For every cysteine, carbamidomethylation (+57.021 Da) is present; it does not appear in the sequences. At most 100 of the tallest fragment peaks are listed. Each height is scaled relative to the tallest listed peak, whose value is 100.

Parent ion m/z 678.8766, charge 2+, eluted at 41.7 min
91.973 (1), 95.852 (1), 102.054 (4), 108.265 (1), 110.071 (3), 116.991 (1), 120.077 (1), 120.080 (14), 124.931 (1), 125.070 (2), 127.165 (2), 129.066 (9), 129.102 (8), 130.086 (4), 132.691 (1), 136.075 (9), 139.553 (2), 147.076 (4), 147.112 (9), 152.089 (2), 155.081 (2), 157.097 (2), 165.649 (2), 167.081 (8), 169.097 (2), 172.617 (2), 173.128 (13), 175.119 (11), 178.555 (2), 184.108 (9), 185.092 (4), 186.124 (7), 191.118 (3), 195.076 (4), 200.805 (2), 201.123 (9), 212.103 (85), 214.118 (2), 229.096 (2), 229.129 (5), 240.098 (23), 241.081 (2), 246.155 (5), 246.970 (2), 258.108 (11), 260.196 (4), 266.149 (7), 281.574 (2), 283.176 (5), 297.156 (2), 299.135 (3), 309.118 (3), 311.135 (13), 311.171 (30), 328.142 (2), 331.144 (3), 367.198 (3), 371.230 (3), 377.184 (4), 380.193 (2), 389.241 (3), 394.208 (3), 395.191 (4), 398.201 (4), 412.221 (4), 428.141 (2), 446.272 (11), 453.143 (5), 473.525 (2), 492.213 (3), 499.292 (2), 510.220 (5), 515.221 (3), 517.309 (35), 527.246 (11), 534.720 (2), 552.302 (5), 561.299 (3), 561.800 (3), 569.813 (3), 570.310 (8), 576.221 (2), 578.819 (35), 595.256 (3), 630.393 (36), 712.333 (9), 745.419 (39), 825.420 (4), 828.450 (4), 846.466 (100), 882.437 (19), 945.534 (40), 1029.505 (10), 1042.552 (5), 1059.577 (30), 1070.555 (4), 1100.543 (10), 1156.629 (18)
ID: LSPNVTDIASIAR
P(correct): 99%
Modifications: none
Molecular formula: C58H101N17O20
Calculated monoisotopic mass: 1355.7409 Da
Error: -1.6 ppm
Bond coverage: 10 of 12
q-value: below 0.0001
From protein: Dihydroorotate dehydrogenase (pyrD, A0A2G9IET6)
Residues: 166-178
Organism: Prevotella intermedia
Precursor neutral mass: 1355.739 Da
What each peak is: 175.119 y1; 246.155 y2; 446.272 y4; 517.309 y5; 630.393 y6; 745.419 y7; 846.466 y8; 945.534 y9; 1059.577 y10; 1156.629 y11; 578.819 y11^2; 201.123 b2; 412.221 b4; 229.129 y2-17; 828.450 y8-18; 1042.552 y10-17; 569.813 y11-18^2; 570.310 y11-17^2; 394.208 b4-18; 395.191 b4-17; 173.128 a2; 157.097 SP-28 internal; 167.081 SP-18 internal; 184.108 PN-28 internal; 185.092 SP internal; 186.124 NV-28 internal; 212.103 PN internal; 214.118 NV internal; 299.135 SPN internal; 311.171 PNV internal; 398.201 SPNV internal; 527.246 PNVTD internal

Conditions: Species sampled: Prevotella intermedia ATCC 25611 = DSM 20706. Experimental condition: strain: ATCC 25611; medium: brain-heart infusion and tryptic soy broth with hemin, vitamin K and cysteine; time: 24 h growth. The proteins were cleaved with trypsin. MS instrument: Orbitrap Fusion Lumos.